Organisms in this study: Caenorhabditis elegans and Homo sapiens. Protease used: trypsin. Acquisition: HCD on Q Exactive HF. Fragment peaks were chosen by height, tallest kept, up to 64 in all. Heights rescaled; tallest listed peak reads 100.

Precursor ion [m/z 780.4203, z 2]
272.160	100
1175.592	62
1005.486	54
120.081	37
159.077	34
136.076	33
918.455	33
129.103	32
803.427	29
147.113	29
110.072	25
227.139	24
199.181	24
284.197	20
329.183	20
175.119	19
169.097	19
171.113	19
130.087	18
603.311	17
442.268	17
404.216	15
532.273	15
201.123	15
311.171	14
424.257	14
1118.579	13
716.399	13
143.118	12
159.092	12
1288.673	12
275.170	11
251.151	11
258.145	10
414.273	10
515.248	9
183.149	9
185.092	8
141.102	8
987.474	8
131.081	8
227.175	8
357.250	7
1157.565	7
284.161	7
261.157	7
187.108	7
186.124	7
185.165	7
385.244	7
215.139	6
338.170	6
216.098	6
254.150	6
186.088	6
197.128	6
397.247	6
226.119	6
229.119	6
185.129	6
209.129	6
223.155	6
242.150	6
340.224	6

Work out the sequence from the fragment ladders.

The precursor has m/z 780.4203 and charge 2+, which gives a neutral mass of 1558.826 Da.

y ladder from the C-terminus, baseline water + proton = 19.018:
y1 147.113: +128.095 = K
y? 275.170: +128.057 = maybe Q, or A + G; order not shown
y? 404.216: +129.046 = E
y? 532.273: +128.057 = Q
y? 603.311: +71.038 = A
y? 716.399: +113.088 = L/I
y? 803.427: +87.028 = S
y? 918.455: +115.028 = perhaps D
y? 1005.486: +87.031 = S
y? 1118.579: +113.093 = L/I
y? 1175.592: +57.013 = G
y? 1288.673: +113.081 = L/I
From the last y ion to the whole peptide (MH+): 271.16 = an unassigned stretch

b ions read from the N-terminal end; the starting point is a proton (1.007):
b2 159.077: +158.070 = maybe A + S, or G + T; order not shown
b3 272.160: +113.083 = L/I
b4 385.244: +113.084 = L/I
b5 442.268: +57.024 = G

Putting the steps together: <158.070>LLGLS<115.028>SLAQE<128.057>K. This is not a full sequence. Read L as L or I.

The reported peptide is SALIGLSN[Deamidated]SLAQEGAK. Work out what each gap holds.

158.070: SA, 158.069 by calculation
115.028: N[Deamidated], 115.027 by calculation
128.057: GA, 128.059 by calculation
Whole peptide: calculated 1558.820 Da, measured 1558.826.

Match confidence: 0.99
What each peak is: {"b3+": 272.160, "y12+": 1175.592, "y10+": 1005.486, "b2+": 159.077, "y9+": 918.455, "y1-H2O+": 129.103, "y8+": 803.427, "y1+": 147.113, "int LI-CO": 199.181, "int LIG": 284.197, "int IG": 171.113, "y1-NH3+": 130.087, "y6+": 603.311, "b5+": 442.268, "y4+": 404.216, "y5+": 532.273, "y2-NH3+": 201.123, "b5-H2O+": 424.257, "y11+": 1118.579, "y7+": 716.399, "int IG-CO": 143.118, "y13+": 1288.673, "y3+": 275.170, "y3-NH3+": 258.145, "a5+": 414.273, "y5-NH3+": 515.248, "y10-H2O+": 987.474, "a2+": 131.081, "int LI": 227.175, "a4+": 357.250, "b4+": 385.244, "b3-H2O+": 254.150, "int AL": 185.129}